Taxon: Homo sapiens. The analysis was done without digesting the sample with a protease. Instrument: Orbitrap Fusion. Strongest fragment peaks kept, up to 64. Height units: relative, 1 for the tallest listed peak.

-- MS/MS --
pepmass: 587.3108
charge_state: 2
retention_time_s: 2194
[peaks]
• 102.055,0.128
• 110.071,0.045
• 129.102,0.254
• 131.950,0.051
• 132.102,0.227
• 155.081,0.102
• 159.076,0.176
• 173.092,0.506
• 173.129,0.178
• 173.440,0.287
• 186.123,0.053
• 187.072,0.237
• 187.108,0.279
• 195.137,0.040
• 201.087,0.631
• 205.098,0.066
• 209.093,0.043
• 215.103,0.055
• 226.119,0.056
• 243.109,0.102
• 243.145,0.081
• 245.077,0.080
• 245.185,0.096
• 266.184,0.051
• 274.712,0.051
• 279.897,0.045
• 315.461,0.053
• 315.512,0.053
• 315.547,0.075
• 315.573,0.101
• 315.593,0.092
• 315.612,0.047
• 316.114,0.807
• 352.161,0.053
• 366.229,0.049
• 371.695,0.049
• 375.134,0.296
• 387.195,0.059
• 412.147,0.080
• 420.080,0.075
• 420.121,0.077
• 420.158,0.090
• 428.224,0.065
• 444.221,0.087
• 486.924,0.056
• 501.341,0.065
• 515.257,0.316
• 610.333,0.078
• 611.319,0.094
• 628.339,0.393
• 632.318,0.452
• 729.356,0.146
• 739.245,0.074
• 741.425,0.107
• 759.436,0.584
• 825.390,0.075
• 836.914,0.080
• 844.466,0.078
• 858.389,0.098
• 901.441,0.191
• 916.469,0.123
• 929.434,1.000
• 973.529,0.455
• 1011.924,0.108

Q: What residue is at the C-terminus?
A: It is leucine or isoleucine (L/I).

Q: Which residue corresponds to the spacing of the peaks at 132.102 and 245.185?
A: The gap equals 113.083 and corresponds to leucine or isoleucine (L/I), which has a residue mass of 113.084.

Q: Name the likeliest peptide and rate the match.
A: {"AEDVGSNKGAII": "99%"}

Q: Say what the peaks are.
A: E immonium (102.055); y_1 (132.102); a_2 (173.092); internal-KG (186.123); internal-DV-CO (187.108); b_2 (201.087); internal-DV (215.103); internal-NK (243.145); internal-ED (245.077); y_2 (245.185); b_3 (316.114); y_5 (501.341); y_8-H2O (741.425); y_8 (759.436); b_9 (858.389); a_10 (901.441); b_10 (929.434); y_10 (973.529)

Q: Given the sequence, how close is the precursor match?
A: The m/z should be 587.3091 in theory, so the error is +2.8 ppm.

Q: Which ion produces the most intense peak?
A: The ion observed at m/z 929.434 is b_10. It represents the first 10 residues (AEDVGSNKGA), charge 1+.

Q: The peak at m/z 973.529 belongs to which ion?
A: m/z 973.529, ion y_10, the last 10 residues (DVGSNKGAII), charge 1+.

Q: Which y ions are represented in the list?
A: y1, y2, y5, y8 and y10.